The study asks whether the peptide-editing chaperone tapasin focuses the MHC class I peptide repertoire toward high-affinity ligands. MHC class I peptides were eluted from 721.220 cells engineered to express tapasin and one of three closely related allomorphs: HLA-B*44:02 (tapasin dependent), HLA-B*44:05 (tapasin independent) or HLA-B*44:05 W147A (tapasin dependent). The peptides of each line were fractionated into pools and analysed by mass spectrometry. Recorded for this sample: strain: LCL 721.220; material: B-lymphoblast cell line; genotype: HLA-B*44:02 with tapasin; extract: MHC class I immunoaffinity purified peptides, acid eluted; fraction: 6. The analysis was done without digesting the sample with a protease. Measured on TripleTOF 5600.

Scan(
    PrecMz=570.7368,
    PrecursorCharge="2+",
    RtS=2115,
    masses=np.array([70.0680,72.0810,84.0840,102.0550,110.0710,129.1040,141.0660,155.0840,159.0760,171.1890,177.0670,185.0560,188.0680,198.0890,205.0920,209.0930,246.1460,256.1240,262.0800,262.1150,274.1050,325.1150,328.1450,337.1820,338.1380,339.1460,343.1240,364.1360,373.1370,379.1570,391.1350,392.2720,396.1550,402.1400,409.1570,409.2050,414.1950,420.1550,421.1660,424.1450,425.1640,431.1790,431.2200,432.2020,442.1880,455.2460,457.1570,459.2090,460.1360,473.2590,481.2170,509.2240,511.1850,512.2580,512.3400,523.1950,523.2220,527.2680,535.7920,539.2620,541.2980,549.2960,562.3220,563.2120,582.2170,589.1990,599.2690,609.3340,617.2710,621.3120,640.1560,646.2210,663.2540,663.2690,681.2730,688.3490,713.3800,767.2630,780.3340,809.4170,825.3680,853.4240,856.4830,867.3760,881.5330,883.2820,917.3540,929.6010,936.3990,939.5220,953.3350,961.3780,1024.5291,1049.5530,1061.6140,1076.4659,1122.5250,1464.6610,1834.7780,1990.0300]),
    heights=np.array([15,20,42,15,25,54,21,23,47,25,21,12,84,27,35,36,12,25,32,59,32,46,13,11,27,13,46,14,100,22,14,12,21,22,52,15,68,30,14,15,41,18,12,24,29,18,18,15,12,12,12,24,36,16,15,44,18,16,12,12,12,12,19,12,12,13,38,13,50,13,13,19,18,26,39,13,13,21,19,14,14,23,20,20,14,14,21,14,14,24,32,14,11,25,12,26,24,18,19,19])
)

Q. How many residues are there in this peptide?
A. It contains 11 residues.

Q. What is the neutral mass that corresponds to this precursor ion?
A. Computed: 1139.459 Da. Method: (m/z − 1.00728) × 2.

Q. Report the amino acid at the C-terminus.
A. W (tryptophan).

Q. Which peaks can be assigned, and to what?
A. y2+ +GW = 262.1150, y3+ +M[+15.9949] = 409.1570, y4+ +N = 523.1950, y6+ +GT = 681.2730, y7+ +V = 780.3340, y8+ +S = 867.3760, b3+ +GES = 274.1050, y6-CH4SO+ = 617.2710, y6-H2O+ = 663.2540, y9-H2O+ = 936.3990, b4-H2O+ = 343.1240, b5-H2O+ = 442.1880, a2+ = 159.0760, immonium V = 72.0810, immonium E = 102.0550

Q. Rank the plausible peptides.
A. GESSVGTNM[+15.9949]GW (99%)

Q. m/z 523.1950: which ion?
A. The peak at m/z 523.1950 is assigned to y4+, which represents the last 4 residues (NMGW), charge 1+.

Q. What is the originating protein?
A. RRP15-like protein (RRP15, Q9Y3B9), residues 82 to 92.

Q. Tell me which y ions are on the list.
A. y2, y3, y4, y6, y7 and y8.

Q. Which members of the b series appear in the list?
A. b3.